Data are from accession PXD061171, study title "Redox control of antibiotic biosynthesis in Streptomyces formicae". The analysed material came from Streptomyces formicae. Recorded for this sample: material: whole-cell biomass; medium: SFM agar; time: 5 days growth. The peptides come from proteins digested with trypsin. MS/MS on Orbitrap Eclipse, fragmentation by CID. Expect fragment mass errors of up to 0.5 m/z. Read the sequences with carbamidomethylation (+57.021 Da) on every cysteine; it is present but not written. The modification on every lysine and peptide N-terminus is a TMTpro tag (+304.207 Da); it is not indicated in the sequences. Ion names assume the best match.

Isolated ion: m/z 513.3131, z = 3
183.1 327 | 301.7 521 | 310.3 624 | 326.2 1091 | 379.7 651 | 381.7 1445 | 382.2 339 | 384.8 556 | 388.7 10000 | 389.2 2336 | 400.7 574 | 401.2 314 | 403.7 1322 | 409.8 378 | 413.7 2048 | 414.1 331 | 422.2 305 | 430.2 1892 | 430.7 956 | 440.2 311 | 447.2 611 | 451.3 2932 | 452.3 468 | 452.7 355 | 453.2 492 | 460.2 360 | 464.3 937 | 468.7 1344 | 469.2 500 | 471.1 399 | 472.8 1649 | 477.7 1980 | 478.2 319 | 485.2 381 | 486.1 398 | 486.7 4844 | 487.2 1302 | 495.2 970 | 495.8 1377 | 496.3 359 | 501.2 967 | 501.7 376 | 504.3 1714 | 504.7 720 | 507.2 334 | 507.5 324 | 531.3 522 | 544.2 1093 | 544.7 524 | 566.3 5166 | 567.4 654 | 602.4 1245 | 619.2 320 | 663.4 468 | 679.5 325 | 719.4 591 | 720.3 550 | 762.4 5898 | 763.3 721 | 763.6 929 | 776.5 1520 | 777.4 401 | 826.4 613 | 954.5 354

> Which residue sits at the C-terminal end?
Lysine, i.e. K.

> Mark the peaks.
381.7 (b4++) | 388.7 (y4++) | 430.2 (b5++) | 451.3 (y1) | 452.3 (y1 isotope) | 468.7 (y5++) | 477.7 (b6-H2O++) | 486.7 (b6++) | 504.3 (y6++) | 531.3 (b2) | 544.2 (b7++) | 566.3 (y2) | 567.4 (y2 isotope) | 602.4 (b3) | 679.5 (y3) | 762.4 (b4) | 763.3 (b4 isotope) | 776.5 (y4) | 777.4 (y4 isotope)

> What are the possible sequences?
ILACPLDK
Assignment confidence: 0.99

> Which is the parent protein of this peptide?
Protein YcaR in KDO2-Lipid A biosynthesis cluster (KY5_2496, A0A291Q7W3), residues 10 to 17.

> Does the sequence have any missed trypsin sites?
No, none.

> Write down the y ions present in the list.
y1, y2, y3, y4, y5 and y6.